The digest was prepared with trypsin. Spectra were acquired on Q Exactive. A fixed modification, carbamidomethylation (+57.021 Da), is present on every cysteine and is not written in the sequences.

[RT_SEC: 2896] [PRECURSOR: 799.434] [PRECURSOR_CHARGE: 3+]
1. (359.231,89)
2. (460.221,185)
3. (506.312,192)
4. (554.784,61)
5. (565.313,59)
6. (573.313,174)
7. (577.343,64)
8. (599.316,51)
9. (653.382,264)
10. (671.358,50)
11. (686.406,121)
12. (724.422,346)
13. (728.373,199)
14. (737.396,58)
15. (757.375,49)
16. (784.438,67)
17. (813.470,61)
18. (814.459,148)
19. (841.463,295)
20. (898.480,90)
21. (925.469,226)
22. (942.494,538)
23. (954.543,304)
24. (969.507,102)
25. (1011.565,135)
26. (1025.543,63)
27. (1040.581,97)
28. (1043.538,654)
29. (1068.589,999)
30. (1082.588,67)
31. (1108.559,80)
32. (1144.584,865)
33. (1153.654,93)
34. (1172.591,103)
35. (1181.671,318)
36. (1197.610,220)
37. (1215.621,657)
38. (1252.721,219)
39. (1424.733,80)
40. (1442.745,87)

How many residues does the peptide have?
22 residues long.

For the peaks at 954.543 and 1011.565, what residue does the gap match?
Observed difference: 57.022. Matching residue: glycine (G). Residue mass: 57.021.

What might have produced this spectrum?
AVGVTHYLLGGIATTW(diox)AFFLAR
Reliability: 90%

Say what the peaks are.
| m/z | ion |
|---|---|
| 506.312 | y4 |
| 653.382 | y5 |
| 724.422 | y6 |
| 942.494 | y7 |
| 1043.538 | y8 |
| 1144.584 | y9 |
| 1215.621 | y10 |
| 1442.745 | y13 |
| 565.313 | b6 |
| 728.373 | b7 |
| 841.463 | b8 |
| 954.543 | b9 |
| 1011.565 | b10 |
| 1068.589 | b11 |
| 1181.671 | b12 |
| 1252.721 | b13 |
| 925.469 | y7-NH3 |
| 1197.610 | y10-H2O |
| 599.316 | y10-H2O++ |
| 1424.733 | y13-H2O |
| 813.470 | a8 |

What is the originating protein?
Photosystem I P700 chlorophyll a apoprotein A1 (psaA, P56766), residues 724 to 745 (other genes whose proteins hold it: 1).

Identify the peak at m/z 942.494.
Peak at m/z 942.494, assigned y7: the last 7 residues (WAFFLAR), charge 1+.

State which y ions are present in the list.
y4, y5, y6, y7, y8, y9, y10 and y13.